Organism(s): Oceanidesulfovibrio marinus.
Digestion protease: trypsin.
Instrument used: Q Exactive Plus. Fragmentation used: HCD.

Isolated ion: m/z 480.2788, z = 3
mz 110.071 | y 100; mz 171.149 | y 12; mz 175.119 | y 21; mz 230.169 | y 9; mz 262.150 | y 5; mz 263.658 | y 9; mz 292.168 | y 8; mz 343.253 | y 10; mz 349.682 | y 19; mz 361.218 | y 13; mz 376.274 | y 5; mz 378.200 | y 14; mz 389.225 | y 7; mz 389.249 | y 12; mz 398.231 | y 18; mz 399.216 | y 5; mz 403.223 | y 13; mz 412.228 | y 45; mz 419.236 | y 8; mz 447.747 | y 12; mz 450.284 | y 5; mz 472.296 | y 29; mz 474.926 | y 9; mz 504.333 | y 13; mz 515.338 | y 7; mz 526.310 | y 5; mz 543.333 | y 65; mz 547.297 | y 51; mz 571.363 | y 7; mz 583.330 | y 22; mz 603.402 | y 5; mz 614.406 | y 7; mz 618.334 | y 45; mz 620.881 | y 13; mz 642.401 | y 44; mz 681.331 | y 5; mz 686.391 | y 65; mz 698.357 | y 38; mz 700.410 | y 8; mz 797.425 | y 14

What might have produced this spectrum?
* [+229.1629]-LEAVVN[+0.9840]GHTLR	99%

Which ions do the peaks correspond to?
110.071 is imm. H; 175.119 is y1; 230.169 is cleaved tag; 263.658 is y4++; 292.168 is y5++; 343.253 is b1; 349.682 is y6++; 389.249 is y3; 399.216 is y7++; 472.296 is b2; 515.338 is a3; 526.310 is y4; 543.333 is b3; 583.330 is y5; 614.406 is a4; 642.401 is b4; 681.331 is y6-NH3; 698.357 is y6; 797.425 is y7